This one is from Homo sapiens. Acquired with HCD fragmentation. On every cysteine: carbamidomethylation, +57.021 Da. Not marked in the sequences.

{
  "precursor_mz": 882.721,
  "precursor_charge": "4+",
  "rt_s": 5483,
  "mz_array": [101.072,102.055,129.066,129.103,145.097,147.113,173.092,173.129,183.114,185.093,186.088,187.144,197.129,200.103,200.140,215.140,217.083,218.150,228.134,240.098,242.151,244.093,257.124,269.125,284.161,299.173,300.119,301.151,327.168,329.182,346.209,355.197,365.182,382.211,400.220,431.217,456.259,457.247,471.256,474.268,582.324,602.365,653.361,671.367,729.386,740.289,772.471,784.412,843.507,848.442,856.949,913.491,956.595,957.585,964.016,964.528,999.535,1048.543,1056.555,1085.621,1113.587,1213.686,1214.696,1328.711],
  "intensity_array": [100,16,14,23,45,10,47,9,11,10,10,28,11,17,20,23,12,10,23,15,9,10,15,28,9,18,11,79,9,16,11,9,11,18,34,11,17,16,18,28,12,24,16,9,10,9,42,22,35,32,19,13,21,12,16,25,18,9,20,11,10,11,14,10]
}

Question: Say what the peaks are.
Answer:
101.072  immonium Q
301.151  b3
173.092  b2
145.097  a2
772.471  y7
843.507  y8
400.220  b4
848.442  y15-NH3++
474.268  y4
187.144  LT-CO internal
602.365  y5
228.134  QV internal
215.140  LT internal
129.103  y1-H2O
784.412  y14-NH3++
956.595  y9
200.140  y2-H2O
1056.555  y19++
856.949  y15++
382.211  b4-H2O
999.535  y18++
471.256  b5
299.173  AQV internal
456.259  y4-H2O
200.103  AQ internal
102.055  immonium E
964.016  y17++
653.361  b7-H2O
329.182  y3-NH3
257.124  QQ internal
1214.696  y11 isotope
129.066  AG internal
913.491  y16++
217.083  SE internal
1213.686  y11
197.129  LT-H2O internal
431.217  LTSE internal
346.209  y3
1085.621  y10
218.150  y2
147.113  y1
186.088  NA internal
244.093  QD internal
1328.711  y12
671.367  b7
242.151  IQ internal

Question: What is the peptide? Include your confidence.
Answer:
1) TAQVASLTSELTTLNATIQQQDQELAGLKQQAK 99%

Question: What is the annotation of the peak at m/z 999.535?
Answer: What appears at m/z 999.535 is y18++, namely the last 18 residues (ATIQQQDQELAGLKQQAK), charge 2+.

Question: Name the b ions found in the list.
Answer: b2, b3, b4, b5 and b7.